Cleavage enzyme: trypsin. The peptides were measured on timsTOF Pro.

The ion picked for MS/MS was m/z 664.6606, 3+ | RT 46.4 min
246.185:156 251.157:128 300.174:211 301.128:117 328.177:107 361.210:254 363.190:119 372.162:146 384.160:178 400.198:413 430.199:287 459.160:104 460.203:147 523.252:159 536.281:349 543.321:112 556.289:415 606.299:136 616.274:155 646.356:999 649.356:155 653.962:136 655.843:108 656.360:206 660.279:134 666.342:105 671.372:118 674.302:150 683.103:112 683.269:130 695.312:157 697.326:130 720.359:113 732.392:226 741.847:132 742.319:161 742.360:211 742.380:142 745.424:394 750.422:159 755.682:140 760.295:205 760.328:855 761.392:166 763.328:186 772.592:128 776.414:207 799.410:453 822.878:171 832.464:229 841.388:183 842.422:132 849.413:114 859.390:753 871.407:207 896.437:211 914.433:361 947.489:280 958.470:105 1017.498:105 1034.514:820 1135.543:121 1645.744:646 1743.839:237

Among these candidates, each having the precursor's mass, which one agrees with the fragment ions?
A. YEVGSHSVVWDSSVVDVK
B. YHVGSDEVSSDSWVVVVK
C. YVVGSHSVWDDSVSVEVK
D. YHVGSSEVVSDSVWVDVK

D, peptide YHVGSSEVVSDSVWVDVK. Compare the matched b and y ions: 7 for A, 3 for B, 1 for C and 14 for D.

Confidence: 99%
Fragment ions:
- 646.356: y5
- 760.328: b7
- 1034.514: y9
- 859.390: b8
- 400.198: b3
- 745.424: y6
- 914.433: b17-H2O²⁺
- 430.199: b8²⁺
- 947.489: y8
- 361.210: y3
- 832.464: y7
- 841.388: b8-H2O
- 742.319: b7-H2O
- 523.252: b10²⁺
- 246.185: y2
- 301.128: b2
- 1017.498: y9-NH3
- 958.470: b9